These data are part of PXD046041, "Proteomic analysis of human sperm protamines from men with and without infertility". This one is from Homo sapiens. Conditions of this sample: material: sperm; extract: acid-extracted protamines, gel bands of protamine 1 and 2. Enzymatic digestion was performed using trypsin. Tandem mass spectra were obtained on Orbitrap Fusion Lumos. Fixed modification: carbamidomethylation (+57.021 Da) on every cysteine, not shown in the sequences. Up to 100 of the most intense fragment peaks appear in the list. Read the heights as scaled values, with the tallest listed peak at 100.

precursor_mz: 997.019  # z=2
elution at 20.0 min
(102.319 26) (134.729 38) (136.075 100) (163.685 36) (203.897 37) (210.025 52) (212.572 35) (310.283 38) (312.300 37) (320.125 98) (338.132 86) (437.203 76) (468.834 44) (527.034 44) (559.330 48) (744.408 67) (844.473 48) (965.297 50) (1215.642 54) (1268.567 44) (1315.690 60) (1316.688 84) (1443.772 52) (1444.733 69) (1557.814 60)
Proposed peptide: SSYVLQTEELVANKQQR (90%)
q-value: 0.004 | Protein match: Semenogelin-1 (SEMG1, P04279) | Protein positions: 192-208 | Species: Homo sapiens | Cleavage: one end was not made by the enzyme
Interpreted peaks:
136.075: imm. Y
320.125: b3-H2O+
338.132: b3+
1316.688: y11+ isotope
437.203: b4+
744.408: y6+
1315.690: y11+
1443.772: y12+
559.330: y4+